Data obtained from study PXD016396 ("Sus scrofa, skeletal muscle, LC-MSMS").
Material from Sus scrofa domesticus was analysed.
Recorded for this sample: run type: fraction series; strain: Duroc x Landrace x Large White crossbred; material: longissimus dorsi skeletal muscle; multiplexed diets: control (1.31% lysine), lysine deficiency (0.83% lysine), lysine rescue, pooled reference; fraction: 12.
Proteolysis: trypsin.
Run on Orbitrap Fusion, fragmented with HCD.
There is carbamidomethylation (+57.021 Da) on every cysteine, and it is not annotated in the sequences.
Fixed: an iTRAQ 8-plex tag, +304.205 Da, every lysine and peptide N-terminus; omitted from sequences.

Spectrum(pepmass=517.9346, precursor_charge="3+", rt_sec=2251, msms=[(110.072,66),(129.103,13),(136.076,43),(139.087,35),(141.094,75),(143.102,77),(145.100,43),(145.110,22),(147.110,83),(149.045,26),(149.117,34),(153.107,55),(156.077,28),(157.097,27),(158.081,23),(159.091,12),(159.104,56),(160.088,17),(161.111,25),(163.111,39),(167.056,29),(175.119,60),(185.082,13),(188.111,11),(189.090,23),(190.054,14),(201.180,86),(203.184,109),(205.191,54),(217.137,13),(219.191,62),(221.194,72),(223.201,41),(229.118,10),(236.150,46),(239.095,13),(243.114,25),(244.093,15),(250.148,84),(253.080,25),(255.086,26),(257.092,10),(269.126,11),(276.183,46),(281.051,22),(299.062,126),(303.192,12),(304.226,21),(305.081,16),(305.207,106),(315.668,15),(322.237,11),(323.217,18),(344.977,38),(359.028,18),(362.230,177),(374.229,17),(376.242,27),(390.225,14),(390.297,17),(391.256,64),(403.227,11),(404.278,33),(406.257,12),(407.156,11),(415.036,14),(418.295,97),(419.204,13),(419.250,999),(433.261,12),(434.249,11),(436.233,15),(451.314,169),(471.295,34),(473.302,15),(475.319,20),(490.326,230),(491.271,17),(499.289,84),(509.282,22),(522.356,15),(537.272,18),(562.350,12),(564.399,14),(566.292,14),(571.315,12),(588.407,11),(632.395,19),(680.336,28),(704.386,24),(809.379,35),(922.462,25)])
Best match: GHMLENYVER
Estimated probability: 0.99
PTMs: only the fixed ones
Monoisotopic mass: 1550.7818 Da
Explained intensity: 15%
Bond coverage: 8 of 9
Precursor neutral mass: 1550.782 Da
Order taken from the database: V8-E9
Ions assigned: imm. H = 110.072; imm. Y = 136.076; y1 = 175.119; b2(2+) = 250.148; b3(2+) = 315.668; b1 = 362.230; y3 = 403.227; a2 = 471.295; b2 = 499.289; y4 = 566.292; y5 = 680.336; y6 = 809.379; y7 = 922.462